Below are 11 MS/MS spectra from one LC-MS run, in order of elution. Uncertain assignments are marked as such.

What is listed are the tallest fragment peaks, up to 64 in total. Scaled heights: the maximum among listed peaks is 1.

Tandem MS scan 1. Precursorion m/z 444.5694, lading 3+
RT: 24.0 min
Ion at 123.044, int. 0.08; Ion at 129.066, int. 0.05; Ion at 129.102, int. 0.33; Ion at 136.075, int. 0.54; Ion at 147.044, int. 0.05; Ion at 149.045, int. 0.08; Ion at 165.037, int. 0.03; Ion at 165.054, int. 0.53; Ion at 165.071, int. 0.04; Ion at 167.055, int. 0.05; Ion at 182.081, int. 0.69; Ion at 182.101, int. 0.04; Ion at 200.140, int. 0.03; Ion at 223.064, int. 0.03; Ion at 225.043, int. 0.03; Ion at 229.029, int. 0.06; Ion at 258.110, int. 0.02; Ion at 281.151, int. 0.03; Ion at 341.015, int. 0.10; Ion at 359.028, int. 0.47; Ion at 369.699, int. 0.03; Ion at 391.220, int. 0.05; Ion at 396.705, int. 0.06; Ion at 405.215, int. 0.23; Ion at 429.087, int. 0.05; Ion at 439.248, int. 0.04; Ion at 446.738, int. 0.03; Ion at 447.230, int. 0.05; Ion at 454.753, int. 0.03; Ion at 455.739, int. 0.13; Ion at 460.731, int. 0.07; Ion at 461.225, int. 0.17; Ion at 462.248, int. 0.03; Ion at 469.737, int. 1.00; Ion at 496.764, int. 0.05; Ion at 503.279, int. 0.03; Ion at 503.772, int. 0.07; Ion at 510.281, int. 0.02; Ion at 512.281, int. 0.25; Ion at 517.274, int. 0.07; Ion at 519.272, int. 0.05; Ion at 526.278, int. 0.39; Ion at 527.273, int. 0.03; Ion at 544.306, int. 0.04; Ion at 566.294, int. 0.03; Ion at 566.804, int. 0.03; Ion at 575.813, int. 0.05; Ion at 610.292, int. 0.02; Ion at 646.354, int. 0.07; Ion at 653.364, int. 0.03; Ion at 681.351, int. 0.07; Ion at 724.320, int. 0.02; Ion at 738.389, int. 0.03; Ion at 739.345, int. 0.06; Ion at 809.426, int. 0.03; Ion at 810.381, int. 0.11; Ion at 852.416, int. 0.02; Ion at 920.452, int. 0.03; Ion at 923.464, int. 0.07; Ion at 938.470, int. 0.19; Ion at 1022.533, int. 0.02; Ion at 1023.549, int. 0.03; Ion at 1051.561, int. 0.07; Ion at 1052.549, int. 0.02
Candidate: KAKTDHGAEIVY
Confidence in the match: 99%
Other possibilities: none found
Molecular formula: C59H94N16O19 | Bonds covered: 7 of 11 | Source protein: Microtubule-associated protein tau (MAPT, P10636) | Protein's organism: Homo sapiens | Measured neutral mass: 1330.686 Da
Fragment ions: {"internal GA": 129.066, "immonium Y": 136.075, "y1": 182.081, "b2": 200.140, "internal GAE": 258.110, "y2": 281.151, "b7++": 369.699, "b8-NH3++": 396.705, "b8++": 405.215, "b9-H2O++": 460.731, "b9-NH3++": 461.225, "b9++": 469.737, "b10-H2O++": 517.274, "b10++": 526.278, "b5-NH3": 527.273, "b5": 544.306, "b11-H2O++": 566.804, "b11++": 575.813, "b7": 738.389, "b8": 809.426, "b9-H2O": 920.452, "b9": 938.470, "b10": 1051.561}

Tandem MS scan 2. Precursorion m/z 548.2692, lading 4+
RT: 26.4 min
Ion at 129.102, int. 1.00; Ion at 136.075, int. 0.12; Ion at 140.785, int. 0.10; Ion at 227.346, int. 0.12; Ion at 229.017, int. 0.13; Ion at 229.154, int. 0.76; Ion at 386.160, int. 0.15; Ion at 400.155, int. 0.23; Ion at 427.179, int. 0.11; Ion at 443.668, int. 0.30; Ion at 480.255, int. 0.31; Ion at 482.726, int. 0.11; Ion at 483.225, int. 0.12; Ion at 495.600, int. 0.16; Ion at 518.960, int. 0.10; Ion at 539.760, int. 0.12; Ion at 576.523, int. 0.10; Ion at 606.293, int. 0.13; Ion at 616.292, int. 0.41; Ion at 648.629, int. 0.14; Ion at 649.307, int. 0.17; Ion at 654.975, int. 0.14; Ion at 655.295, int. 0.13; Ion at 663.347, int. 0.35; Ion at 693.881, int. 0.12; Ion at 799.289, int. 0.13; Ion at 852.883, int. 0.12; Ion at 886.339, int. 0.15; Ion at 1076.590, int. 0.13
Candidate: KEEDC(+57.02)HSPTSKPPKPDQPL
Confidence in the match: 60%
Other possibilities: other (prob. 40%)
Measured neutral mass: 2189.048 Da
Fragment ions: {"y2": 229.154, "b6++": 400.155, "b7++": 443.668, "internal PPKPDQ": 663.347, "b6": 799.289, "b7": 886.339}

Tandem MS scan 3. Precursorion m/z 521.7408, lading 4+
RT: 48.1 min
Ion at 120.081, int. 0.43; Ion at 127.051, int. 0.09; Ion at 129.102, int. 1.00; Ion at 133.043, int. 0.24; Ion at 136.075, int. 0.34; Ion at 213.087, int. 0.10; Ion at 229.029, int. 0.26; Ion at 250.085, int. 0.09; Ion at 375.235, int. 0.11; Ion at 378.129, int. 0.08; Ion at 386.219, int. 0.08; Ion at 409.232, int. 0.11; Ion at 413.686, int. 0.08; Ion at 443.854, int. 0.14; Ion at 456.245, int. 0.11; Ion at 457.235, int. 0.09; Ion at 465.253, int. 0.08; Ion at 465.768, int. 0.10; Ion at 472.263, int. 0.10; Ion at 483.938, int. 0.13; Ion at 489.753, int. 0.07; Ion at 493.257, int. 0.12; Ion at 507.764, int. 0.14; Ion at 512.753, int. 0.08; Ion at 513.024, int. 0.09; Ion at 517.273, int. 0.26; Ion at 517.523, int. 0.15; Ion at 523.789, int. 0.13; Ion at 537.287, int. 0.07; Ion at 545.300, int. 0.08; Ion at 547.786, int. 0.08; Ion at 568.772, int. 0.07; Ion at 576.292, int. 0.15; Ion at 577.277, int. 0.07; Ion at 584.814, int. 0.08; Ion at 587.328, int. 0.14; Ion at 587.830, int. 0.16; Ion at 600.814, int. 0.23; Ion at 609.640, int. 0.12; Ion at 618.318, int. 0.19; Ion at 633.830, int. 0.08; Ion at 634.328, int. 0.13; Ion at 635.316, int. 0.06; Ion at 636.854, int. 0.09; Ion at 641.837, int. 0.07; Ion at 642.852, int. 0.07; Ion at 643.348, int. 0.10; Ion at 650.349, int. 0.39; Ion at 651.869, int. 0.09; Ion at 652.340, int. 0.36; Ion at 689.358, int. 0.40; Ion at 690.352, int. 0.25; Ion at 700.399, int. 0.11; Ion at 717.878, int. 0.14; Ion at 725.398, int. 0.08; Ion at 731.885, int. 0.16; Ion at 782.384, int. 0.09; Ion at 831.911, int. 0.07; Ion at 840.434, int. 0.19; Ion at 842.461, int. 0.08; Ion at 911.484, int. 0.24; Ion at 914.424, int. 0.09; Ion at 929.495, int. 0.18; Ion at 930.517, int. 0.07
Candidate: KRFVFHQEQVYC(+57.02)PDC(+57.02)A
Confidence in the match: 90%
Other possibilities: none found
Molecular formula: C92H134N26O26S2 | Bonds covered: 5 of 15 | Measured neutral mass: 2082.934 Da
Fragment ions: {"immonium F": 120.081, "immonium C(cam)": 133.043, "immonium Y": 136.075, "y2": 250.085, "b7++": 472.263, "b9++": 600.814, "b10-NH3++": 641.837, "b10++": 650.349, "b11++": 731.885}

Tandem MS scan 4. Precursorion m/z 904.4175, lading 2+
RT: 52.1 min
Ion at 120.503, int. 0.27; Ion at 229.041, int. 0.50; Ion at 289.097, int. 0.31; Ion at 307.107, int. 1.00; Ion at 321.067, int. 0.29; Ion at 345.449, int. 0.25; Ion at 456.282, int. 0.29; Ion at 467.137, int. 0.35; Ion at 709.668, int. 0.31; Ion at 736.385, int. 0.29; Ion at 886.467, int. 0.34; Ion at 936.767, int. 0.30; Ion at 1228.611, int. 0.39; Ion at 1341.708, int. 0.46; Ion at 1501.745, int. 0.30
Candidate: KDVLQAETSQQLC(+57.02)C(+57.02)Q
Confidence in the match: 90%
Other possibilities: none found
Molecular formula: C72H122N22O28S2 | Bonds covered: 4 of 14 | Source protein: Sorting nexin-6 (SNX6, Q9UNH7) | Protein's organism: Homo sapiens | Measured neutral mass: 1806.820 Da
Fragment ions: {"y2-H2O": 289.097, "y2": 307.107, "internal C(+57.02)C(+57.02)": 321.067, "b4": 456.282, "y3": 467.137, "b11": 1228.611, "b12": 1341.708, "b13": 1501.745}

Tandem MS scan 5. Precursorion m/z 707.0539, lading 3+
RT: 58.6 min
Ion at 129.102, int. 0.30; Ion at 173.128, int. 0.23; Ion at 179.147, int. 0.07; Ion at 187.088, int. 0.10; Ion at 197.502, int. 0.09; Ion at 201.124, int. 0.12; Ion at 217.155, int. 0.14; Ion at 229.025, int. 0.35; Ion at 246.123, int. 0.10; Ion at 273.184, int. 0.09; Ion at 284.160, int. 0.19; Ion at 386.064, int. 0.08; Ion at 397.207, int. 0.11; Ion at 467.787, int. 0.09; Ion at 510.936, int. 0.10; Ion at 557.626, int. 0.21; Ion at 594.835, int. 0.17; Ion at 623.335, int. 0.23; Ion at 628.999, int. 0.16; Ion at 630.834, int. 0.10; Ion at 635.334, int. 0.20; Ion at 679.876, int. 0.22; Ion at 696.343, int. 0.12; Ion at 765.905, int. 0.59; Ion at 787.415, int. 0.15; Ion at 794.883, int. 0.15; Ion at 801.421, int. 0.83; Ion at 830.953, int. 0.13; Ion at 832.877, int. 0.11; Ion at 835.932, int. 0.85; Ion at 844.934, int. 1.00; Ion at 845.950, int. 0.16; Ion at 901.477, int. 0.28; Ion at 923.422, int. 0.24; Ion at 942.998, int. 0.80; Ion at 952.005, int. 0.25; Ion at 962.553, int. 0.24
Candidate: KGRVSVPTHPEAVGDASLTVV
Confidence in the match: 90%
Other possibilities: none found
Molecular formula: C92H155N27O30 | Bonds covered: 8 of 20 | Source protein: Versican core protein (VCAN, P13611) | Protein's organism: Homo sapiens | Measured neutral mass: 2118.140 Da
Fragment ions: {"internal SL-CO": 173.128, "internal SL": 201.124, "y2": 217.155, "internal SVP": 284.160, "internal PEAV": 397.207, "b11++": 594.835, "b13++": 679.876, "b15++": 765.905, "y16-H2O++": 787.415, "b16++": 801.421, "b17-H2O++": 835.932, "b17++": 844.934, "b18++": 901.477, "b19-H2O++": 942.998, "b19++": 952.005, "b9": 962.553}

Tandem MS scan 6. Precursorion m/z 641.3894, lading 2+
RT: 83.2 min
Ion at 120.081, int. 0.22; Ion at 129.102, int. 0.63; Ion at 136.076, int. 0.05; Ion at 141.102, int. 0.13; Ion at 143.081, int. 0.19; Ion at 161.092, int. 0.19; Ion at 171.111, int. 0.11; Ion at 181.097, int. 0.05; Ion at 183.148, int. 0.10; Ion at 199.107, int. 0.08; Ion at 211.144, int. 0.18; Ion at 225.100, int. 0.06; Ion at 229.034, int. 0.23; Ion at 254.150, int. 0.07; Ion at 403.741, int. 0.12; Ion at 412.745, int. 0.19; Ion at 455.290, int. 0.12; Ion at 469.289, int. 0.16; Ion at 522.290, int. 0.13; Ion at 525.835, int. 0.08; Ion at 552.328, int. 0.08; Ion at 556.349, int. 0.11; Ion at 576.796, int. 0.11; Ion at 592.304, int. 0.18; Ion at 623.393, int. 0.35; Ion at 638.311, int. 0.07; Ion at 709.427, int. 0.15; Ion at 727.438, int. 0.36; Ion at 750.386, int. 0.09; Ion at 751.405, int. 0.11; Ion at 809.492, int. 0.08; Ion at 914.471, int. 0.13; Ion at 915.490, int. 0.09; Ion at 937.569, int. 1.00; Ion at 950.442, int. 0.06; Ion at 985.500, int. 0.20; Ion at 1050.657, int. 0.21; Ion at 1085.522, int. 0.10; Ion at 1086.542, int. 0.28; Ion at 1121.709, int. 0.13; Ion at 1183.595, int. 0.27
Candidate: KPLSSLTPLIAAA
Confidence in the match: 90%
Other possibilities: none found
Molecular formula: C59H104N14O17 | Bonds covered: 5 of 12 | Source protein: Serine/threonine-protein kinase PAK 1 (PAK1, Q13153) | Protein's organism: Homo sapiens | Measured neutral mass: 1280.764 Da
Fragment ions: {"y2-H2O": 143.081, "y2": 161.092, "b8-H2O++": 403.741, "b8++": 412.745, "b9++": 469.289, "b10++": 525.835, "b7-H2O": 709.427, "b7": 727.438, "b9": 937.569, "b10": 1050.657, "b11": 1121.709}

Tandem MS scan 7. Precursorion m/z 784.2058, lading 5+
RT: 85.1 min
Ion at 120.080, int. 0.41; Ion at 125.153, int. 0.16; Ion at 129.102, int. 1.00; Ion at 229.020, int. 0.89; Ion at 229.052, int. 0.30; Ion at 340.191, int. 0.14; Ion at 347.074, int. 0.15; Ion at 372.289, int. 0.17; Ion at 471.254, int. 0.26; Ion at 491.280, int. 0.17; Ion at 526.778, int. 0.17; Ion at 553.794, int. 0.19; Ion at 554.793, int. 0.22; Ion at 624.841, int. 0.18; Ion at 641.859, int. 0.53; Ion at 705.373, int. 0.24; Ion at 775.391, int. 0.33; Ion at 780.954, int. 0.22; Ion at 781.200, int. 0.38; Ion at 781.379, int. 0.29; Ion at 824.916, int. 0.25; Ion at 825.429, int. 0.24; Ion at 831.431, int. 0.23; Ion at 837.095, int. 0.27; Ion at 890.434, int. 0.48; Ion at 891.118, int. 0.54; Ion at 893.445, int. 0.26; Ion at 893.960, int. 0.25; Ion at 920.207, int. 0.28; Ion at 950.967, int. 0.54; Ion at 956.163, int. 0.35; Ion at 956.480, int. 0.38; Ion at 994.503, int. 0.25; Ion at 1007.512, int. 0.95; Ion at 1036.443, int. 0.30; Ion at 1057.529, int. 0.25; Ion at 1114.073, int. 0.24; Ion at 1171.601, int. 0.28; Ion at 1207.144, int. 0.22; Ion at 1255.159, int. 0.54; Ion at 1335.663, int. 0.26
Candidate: KLGGDPEKINPVC(+57.02)PADLVIDHSIQVDFNRRADSLQ
Confidence in the match: 60%
Other possibilities: other (prob. 40%)
Measured neutral mass: 3915.993 Da
Fragment ions: {"immonium F": 120.080, "b5": 471.254, "y9++": 553.794, "b12++": 624.841, "y14++": 824.916, "y22+++": 837.095, "y23+++": 890.434, "y15++": 893.445, "b17-H2O++": 893.960, "y16++": 950.967, "y17++": 1007.512, "y22++": 1255.159}

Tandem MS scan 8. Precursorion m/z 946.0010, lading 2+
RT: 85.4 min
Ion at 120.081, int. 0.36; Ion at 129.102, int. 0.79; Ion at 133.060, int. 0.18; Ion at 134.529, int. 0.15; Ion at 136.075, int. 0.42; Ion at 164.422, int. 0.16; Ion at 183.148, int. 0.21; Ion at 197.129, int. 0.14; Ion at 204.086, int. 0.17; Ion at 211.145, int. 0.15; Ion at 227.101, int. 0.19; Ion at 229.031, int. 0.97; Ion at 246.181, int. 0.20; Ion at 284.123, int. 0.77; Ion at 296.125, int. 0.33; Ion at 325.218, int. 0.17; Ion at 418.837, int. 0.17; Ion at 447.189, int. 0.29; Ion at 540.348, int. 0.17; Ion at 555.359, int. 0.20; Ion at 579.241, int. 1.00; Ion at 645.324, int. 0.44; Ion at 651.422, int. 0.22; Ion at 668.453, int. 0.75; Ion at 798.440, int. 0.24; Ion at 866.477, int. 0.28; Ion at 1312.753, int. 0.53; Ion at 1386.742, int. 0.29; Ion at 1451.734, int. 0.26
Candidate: KKQGLLPLTFADPADYN
Confidence in the match: 90%
Other possibilities: none found
Molecular formula: C87H135N21O26 | Bonds covered: 5 of 16 | Source protein: Aconitate hydratase, mitochondrial (ACO2, Q99798) | Protein's organism: Homo sapiens | Measured neutral mass: 1889.987 Da
Fragment ions: {"immonium F": 120.081, "y1": 133.060, "immonium Y": 136.075, "internal LP-CO": 183.148, "internal LP": 211.145, "internal ADP": 284.123, "y2": 296.125, "internal PADY": 447.189, "b5": 555.359, "y5": 579.241, "internal PLTFAD": 645.324, "b6-NH3": 651.422, "b6": 668.453, "b15++": 798.440, "b12": 1312.753}

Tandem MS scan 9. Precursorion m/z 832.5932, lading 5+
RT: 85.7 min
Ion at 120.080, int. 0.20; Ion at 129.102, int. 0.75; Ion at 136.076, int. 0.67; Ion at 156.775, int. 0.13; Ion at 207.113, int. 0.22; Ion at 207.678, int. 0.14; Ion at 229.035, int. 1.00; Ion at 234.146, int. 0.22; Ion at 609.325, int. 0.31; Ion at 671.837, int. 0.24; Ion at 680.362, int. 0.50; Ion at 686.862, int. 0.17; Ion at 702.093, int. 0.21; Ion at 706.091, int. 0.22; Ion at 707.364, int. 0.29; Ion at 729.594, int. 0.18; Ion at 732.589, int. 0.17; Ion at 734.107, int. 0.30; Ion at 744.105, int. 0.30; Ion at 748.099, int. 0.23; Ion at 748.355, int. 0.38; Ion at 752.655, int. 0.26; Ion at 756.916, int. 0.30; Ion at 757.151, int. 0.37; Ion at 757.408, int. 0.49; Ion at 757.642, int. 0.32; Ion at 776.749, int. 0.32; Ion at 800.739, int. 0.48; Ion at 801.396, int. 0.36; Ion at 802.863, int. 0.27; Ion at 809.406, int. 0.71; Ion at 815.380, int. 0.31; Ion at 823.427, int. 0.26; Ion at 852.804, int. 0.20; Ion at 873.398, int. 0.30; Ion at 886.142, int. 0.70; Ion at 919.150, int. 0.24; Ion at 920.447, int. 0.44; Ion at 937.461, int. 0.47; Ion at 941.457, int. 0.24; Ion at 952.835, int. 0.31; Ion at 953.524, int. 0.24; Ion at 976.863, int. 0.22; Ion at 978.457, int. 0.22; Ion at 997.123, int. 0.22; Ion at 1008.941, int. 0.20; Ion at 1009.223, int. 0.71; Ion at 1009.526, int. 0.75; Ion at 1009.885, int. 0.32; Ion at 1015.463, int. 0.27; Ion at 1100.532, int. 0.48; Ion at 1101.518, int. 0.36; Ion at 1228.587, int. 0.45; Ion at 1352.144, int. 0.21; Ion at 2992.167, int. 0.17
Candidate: KGDYFRYLAEVAC(+57.02)GDDRKQTIDNSQGAYQEAFDISK
Confidence in the match: 90%
Other possibilities: none found
Molecular formula: C180H272N50O62S | Bonds covered: 10 of 35 | Source protein: 14-3-3 protein theta (YWHAQ, P27348) | Protein's organism: Homo sapiens | Measured neutral mass: 4157.930 Da
Fragment ions: {"immonium F": 120.080, "y1-H2O": 129.102, "immonium Y": 136.076, "y2": 234.146, "y5": 609.325, "b11++": 671.837, "y6": 680.362, "b12++": 707.364, "y7": 809.406, "b15++": 873.398, "y8-NH3": 920.447, "y8": 937.461, "y9": 1100.532, "y11": 1228.587}

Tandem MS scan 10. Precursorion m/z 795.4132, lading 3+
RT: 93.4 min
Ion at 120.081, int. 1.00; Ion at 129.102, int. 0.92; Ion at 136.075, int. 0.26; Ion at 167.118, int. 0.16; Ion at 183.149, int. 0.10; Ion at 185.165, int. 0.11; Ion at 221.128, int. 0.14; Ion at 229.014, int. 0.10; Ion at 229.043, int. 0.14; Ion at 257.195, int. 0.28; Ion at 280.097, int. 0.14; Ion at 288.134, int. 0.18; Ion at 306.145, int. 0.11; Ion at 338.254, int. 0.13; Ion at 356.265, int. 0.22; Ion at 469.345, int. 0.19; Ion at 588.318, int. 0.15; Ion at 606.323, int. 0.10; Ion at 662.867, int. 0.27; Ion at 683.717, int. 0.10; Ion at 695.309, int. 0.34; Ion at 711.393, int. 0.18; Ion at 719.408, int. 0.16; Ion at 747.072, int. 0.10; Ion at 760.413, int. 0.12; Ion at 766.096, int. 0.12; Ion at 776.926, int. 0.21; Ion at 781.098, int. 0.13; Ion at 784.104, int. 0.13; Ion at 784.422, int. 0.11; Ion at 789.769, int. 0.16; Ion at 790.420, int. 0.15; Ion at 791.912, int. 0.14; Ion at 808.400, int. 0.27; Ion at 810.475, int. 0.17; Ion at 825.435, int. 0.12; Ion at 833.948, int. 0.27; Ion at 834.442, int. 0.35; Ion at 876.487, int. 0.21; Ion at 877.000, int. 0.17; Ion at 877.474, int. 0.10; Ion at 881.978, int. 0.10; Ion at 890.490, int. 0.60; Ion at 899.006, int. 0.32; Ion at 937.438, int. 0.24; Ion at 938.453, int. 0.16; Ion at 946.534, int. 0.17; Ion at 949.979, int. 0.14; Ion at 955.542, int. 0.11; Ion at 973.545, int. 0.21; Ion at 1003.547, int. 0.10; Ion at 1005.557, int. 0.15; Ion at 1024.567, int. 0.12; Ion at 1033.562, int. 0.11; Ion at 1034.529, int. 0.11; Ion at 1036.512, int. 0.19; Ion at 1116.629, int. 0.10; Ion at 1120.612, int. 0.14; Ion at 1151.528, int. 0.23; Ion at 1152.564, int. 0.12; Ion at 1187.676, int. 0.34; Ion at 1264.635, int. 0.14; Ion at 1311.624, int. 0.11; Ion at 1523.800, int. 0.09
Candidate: KQIVAGVNYFLDVELGRTTC(+57.02)T
Confidence in the match: 90%
Other possibilities: none found
Molecular formula: C105H170N28O33S | Bonds covered: 9 of 20 | Source protein: Cystatin-C (CST3, P01034) | Protein's organism: Homo sapiens | Measured neutral mass: 2383.218 Da
Fragment ions: {"b2-H2O++": 120.081, "immonium Y": 136.075, "y2": 280.097, "y6": 695.309, "y7": 808.400, "b8": 810.475, "y8": 937.438, "b9-H2O": 955.542, "b9": 973.545, "y9": 1036.512, "b10": 1120.612, "y10": 1151.528, "y11": 1264.635}

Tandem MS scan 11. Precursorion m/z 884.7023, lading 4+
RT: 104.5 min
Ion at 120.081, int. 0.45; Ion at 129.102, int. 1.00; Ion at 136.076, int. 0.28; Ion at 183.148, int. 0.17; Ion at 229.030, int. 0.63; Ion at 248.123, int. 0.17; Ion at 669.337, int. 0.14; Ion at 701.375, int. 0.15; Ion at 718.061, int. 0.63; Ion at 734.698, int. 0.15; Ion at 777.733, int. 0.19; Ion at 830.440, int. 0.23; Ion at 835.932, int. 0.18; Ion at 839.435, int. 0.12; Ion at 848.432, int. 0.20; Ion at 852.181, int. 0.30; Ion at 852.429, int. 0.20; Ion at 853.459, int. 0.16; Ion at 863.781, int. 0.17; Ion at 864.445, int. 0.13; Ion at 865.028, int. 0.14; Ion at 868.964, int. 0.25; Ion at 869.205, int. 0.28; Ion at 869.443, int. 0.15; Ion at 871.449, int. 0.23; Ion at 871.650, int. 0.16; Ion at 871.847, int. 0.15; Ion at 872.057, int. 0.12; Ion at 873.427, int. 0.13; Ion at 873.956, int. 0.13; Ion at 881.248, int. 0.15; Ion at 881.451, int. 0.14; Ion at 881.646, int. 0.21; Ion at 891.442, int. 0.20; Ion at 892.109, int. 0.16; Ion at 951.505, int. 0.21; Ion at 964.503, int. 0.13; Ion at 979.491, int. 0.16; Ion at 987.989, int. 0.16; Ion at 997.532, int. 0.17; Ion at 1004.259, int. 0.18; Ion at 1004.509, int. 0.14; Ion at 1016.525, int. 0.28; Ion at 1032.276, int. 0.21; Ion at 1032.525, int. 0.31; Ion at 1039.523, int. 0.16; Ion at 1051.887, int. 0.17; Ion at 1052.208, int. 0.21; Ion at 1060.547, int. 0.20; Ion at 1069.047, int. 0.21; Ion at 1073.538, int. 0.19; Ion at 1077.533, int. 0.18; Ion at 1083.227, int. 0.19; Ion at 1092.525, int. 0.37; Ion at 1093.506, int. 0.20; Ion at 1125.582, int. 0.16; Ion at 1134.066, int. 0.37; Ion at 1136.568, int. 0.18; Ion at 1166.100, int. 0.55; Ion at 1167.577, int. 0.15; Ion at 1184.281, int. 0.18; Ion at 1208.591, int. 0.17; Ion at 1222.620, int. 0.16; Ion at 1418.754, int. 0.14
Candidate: KLAMQEFMILPVGAANFREAM(+15.99)RIGAEVYHNL
Confidence in the match: 90%
Other possibilities: none found
Molecular formula: C158H251N43O43S3 | Bonds covered: 10 of 30 | Source protein: Alpha-enolase (ENO1, P06733) | Protein's organism: Homo sapiens | Measured neutral mass: 3534.780 Da
Fragment ions: {"immonium F": 120.081, "immonium Y": 136.076, "b6": 701.375, "y21+++": 777.733, "b7-H2O": 830.440, "b7": 848.432, "b26+++": 964.503, "b8": 979.491, "b27+++": 997.532, "y18++": 1039.523, "b28+++": 1051.887, "y30+++": 1136.568, "y21++": 1166.100, "y22++": 1222.620}

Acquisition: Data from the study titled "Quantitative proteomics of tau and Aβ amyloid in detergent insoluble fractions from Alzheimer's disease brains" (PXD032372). This sample is of Homo sapiens origin. Sample details: material: frontal cortex; clinical group: Alzheimer's disease. Digestion was done with Lys-N. The instrument in this experiment was Orbitrap Eclipse; ions were fragmented by HCD.